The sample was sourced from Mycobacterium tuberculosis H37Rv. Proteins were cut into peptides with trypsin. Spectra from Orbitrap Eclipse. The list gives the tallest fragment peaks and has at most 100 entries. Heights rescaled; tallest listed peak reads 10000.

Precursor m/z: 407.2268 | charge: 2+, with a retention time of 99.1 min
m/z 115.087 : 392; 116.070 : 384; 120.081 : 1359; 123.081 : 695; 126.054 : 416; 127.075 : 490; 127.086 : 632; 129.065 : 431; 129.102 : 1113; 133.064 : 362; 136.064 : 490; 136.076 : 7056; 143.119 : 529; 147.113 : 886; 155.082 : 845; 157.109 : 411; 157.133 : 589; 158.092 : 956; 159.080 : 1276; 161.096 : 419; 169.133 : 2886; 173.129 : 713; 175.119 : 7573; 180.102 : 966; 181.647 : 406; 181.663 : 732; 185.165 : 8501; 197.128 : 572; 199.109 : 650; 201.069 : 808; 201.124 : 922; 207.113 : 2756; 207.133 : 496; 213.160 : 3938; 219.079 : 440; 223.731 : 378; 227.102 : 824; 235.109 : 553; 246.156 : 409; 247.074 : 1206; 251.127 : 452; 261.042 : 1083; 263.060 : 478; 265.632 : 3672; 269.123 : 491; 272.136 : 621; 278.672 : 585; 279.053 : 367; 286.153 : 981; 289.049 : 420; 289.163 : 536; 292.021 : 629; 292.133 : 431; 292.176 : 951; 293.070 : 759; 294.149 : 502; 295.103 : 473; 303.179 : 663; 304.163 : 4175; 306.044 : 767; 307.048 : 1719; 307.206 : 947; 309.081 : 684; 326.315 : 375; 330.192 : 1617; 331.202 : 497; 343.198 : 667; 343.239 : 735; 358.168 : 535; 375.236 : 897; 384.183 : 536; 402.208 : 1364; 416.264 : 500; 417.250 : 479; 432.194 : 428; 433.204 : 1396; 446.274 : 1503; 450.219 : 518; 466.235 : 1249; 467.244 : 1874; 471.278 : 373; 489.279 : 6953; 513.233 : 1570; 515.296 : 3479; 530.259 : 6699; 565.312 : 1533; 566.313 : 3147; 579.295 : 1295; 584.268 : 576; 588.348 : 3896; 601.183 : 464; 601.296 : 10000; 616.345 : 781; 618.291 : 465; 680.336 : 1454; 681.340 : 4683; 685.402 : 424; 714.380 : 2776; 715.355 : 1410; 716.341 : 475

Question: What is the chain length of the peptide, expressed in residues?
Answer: It has 7 residues.

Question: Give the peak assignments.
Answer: {"y1-H2O": 157.109, "y1-NH3": 158.092, "y1": 175.119, "a2": 185.165, "b2": 213.160, "y4 2+": 265.632, "y2-H2O": 286.153, "y2": 304.163, "y3": 433.204, "y4-NH3": 513.233, "y4": 530.259, "y5-NH3": 584.268, "y5": 601.296, "y6": 714.380}

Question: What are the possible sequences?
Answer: VLAPEER
Estimated confidence: firm

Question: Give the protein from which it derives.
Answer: Conserved protein (Rv0552, O06418), residues 460 to 466.